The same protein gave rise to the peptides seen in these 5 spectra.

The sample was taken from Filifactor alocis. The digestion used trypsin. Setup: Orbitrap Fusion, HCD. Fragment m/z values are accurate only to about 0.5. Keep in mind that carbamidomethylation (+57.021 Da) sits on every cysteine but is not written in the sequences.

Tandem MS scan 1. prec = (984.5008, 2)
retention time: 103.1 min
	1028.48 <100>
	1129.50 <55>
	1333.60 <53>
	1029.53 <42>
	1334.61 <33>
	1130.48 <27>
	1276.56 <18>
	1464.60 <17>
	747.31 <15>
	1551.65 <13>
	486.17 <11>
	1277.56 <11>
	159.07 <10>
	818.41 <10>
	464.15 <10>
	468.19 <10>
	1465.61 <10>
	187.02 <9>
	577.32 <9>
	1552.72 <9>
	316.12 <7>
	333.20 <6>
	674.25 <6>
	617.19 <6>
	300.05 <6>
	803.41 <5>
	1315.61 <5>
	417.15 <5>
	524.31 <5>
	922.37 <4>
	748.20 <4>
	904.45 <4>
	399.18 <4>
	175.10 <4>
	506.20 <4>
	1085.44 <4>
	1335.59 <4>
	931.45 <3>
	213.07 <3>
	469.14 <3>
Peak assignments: 159.07 -> a2+ | 175.10 -> y1+ | 187.02 -> b2+ | 333.20 -> y3+ | 399.18 -> b4-H2O+ | 417.15 -> b4+ | 464.15 -> y4+ | 486.17 -> b5-H2O+ | 577.32 -> y5+ | 617.19 -> b6-H2O+ | 674.25 -> b7-H2O+ | 747.31 -> y7+ | 748.20 -> y7+ isotope | 818.41 -> y8+ | 922.37 -> b9-H2O+ | 931.45 -> y9+ | 1028.48 -> y10+ | 1029.53 -> y10+ isotope | 1129.50 -> y11+ | 1130.48 -> y11+ isotope | 1276.56 -> y12+ | 1277.56 -> y12+ isotope | 1315.61 -> y13-H2O+ | 1333.60 -> y13+ | 1334.61 -> y13+ isotope | 1464.60 -> y14+ | 1465.61 -> y14+ isotope | 1551.65 -> y15+ | 1552.72 -> y15+ isotope
Top hit: SVETSMGFTPLAGLIMGTR (99%)

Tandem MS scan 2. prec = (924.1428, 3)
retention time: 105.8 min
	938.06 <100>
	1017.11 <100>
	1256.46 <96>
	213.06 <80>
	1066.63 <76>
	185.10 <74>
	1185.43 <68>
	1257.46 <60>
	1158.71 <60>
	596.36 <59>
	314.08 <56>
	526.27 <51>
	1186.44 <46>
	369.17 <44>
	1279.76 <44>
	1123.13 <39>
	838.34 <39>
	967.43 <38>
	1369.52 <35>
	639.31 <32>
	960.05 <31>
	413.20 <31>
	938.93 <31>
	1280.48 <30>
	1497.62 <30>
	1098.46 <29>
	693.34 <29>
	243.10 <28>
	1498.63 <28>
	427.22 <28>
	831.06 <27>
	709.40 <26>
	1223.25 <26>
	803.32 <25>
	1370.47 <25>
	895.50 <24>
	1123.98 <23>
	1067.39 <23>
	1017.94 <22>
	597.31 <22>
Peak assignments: 185.10 -> a2+ | 213.06 -> b2+ | 369.17 -> y3+ | 427.22 -> a4+ | 526.27 -> b5+ | 596.36 -> y6+ | 597.31 -> y6+ isotope | 639.31 -> b6+ | 709.40 -> y7+ | 831.06 -> y16++ | 838.34 -> y8+ | 895.50 -> y17++ | 960.05 -> y18++ | 967.43 -> y9+ | 1017.11 -> y19++ | 1066.63 -> y20++ | 1098.46 -> y10+ | 1123.13 -> y21++ | 1158.71 -> y22++ | 1185.43 -> y11+ | 1186.44 -> y11+ isotope | 1223.25 -> y23++ | 1256.46 -> y12+ | 1257.46 -> y12+ isotope | 1279.76 -> y24++ | 1369.52 -> y13+ | 1370.47 -> y13+ isotope | 1497.62 -> y15+ | 1498.63 -> y15+ isotope
Top hit: LVLEALVNEEYGAIASMEEIGAVGHR (99%)

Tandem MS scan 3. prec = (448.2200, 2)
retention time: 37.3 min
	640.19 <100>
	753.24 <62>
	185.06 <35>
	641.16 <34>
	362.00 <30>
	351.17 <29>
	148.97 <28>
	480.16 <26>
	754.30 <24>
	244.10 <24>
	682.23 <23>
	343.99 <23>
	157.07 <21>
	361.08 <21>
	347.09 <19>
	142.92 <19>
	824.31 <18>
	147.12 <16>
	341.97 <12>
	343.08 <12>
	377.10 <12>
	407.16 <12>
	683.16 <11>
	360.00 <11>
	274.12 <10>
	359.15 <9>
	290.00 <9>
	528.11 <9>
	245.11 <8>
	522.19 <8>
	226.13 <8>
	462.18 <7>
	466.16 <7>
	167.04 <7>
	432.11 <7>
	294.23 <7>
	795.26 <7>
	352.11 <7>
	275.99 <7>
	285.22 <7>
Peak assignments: 142.92 -> b2+ | 147.12 -> y1+ | 275.99 -> y2-H2O+ | 294.23 -> y2+ | 351.17 -> y3+ | 352.11 -> y3+ isotope | 377.10 -> y6++ | 462.18 -> y4-H2O+ | 480.16 -> y4+ | 640.19 -> y5+ | 641.16 -> y5+ isotope | 753.24 -> y6+ | 754.30 -> y6+ isotope | 824.31 -> y7+
Top hit: AAICEGFK (99%)

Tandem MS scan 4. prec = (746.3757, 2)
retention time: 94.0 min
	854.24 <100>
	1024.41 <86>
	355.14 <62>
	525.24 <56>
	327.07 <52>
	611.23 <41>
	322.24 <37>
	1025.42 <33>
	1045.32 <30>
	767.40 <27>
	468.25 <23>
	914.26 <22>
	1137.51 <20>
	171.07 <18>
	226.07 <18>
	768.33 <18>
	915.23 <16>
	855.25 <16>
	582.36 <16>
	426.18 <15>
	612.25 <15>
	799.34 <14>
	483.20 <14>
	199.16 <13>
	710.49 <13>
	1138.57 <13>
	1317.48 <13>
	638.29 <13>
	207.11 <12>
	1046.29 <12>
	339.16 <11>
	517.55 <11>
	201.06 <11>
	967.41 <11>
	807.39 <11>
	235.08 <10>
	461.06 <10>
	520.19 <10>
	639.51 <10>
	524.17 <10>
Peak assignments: 171.07 -> a2+ | 199.16 -> b2+ | 322.24 -> y2+ | 327.07 -> a4+ | 355.14 -> b4+ | 468.25 -> b5+ | 524.17 -> y4+ | 525.24 -> b6+ | 611.23 -> y5+ | 612.25 -> y5+ isotope | 638.29 -> b7+ | 710.49 -> y6+ | 767.40 -> y7+ | 854.24 -> y8+ | 855.25 -> y8+ isotope | 967.41 -> y9+ | 1024.41 -> y10+ | 1025.42 -> y10+ isotope | 1137.51 -> y11+ | 1138.57 -> y11+ isotope | 1317.48 -> b14+
Top hit: (-17.03)-QSGVLGLSGVSSDFR (99%)

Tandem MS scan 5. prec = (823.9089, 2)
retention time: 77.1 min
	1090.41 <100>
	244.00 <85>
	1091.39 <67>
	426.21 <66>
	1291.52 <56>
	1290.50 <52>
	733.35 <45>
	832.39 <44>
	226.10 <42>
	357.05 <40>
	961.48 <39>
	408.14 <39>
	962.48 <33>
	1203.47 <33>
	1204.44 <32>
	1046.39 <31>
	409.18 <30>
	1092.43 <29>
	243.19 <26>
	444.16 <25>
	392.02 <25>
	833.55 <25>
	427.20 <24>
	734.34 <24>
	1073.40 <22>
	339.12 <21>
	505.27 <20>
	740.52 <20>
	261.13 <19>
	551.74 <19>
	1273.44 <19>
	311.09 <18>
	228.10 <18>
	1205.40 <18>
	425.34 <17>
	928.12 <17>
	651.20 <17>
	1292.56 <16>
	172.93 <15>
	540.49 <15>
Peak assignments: 244.00 -> b2+ | 261.13 -> y2+ | 339.12 -> b3-H2O+ | 357.05 -> b3+ | 392.02 -> y3+ | 444.16 -> b4+ | 505.27 -> y4+ | 733.35 -> y6+ | 734.34 -> y6+ isotope | 832.39 -> y7+ | 833.55 -> y7+ isotope | 961.48 -> y8+ | 1073.40 -> y9-NH3+ | 1090.41 -> y9+ | 1091.39 -> y9+ isotope | 1203.47 -> y10+ | 1273.44 -> y11-NH3+ | 1290.50 -> y11+
Top hit: ENLSIEEVNNLMNK (99%)

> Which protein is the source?
Acetate kinase (ackA, D6GU68).

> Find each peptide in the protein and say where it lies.
LVLEALVNEEYGAIASMEEIGAVGHR (66-91), SVETSMGFTPLAGLIMGTR (223-241), ENLSIEEVNNLMNK (257-270), QSGVLGLSGVSSDFR (271-285), AAICEGFK (341-348).

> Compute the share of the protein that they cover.
Coverage by residue: 82 of 397 (21%).